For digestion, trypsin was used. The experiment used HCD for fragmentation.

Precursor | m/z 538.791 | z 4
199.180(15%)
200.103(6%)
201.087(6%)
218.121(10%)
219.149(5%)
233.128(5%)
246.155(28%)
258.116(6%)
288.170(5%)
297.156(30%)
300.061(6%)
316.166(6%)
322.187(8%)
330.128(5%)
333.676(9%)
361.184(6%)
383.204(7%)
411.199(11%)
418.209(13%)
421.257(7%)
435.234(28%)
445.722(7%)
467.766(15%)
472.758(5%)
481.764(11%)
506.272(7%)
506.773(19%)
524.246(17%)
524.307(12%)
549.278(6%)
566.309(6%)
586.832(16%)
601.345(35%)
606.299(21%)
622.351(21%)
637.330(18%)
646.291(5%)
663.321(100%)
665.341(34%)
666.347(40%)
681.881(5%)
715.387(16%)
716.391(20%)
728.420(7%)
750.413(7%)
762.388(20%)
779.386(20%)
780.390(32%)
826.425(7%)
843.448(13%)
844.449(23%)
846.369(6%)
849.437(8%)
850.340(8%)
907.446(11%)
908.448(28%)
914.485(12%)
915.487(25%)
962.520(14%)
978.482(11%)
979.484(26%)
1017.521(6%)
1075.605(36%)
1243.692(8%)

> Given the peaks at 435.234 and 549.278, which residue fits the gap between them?
Subtraction gives 114.044, which matches the residue mass of asparagine (N) (114.043).

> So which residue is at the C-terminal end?
Arginine [R].

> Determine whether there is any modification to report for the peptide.
No, none.

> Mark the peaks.
y3 +PYR = 435.234, y3++ = 218.121, y4 +N = 549.278, y5 +G = 606.299, y6 +G = 663.321, y7 +V = 762.388, b6 = 728.420, b8 +SF = 962.520, b8++ = 481.764, b9 +L = 1075.605, b10++ +P = 586.832, b11 +A = 1243.692, b11++ = 622.351, y3-NH3 = 418.209, y6-NH3 = 646.291, b8-H2O++ = 472.758, a2 = 199.180, internal PAF = 316.166

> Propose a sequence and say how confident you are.
#1 IINIHHSFLPAFVGGNPYR	99%

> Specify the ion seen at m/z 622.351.
The m/z 622.351 peak is b11++, meaning the first 11 residues (IINIHHSFLPA), charge 2+.